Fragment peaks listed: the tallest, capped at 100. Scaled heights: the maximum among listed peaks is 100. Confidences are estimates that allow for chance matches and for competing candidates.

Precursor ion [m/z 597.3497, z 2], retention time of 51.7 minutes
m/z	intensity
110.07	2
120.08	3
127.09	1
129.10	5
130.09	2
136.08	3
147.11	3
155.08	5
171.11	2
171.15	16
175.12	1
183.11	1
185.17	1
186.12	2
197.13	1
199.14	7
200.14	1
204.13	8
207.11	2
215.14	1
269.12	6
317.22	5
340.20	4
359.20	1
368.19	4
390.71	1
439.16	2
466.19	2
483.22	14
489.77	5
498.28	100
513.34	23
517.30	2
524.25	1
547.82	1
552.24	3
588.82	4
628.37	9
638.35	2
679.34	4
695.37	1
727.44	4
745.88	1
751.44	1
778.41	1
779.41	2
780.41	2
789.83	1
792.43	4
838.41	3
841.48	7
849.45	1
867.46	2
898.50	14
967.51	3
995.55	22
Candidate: VVPGNVDPVLGK (very strong)
Molecular formula: C54H92N14O16 | Monoisotopic mass: 1192.6816 Da | Mass error: +2.7 ppm | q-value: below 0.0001 | Order not shown by the fragments: none
Assigned peaks: y1+ (147.11) | y2+ (204.13) | y3+ (317.22) | y5+ (513.34) | y6+ (628.37) | y7+ (727.44) | y8+ (841.48) | y9+ (898.50) | y10+ (995.55) | y10++ (498.28) | y11++ (547.82) | b2+ (199.14) | b8+ (778.41) | y1-H2O+ (129.10) | y1-NH3+ (130.09) | y2-H2O+ (186.12) | y10-NH3++ (489.77) | a2+ (171.15) | PG-CO internal (127.09) | PG internal (155.08) | LG internal (171.11) | VP internal (197.13) | PGN internal (269.12) | VPGN internal (368.19) | PGNVD internal (483.22)

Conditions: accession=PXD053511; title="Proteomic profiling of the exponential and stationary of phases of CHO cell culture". Source organism: Cricetulus griseus. Protease used: trypsin. MS2 spectra: HCD, acquired on Orbitrap Eclipse.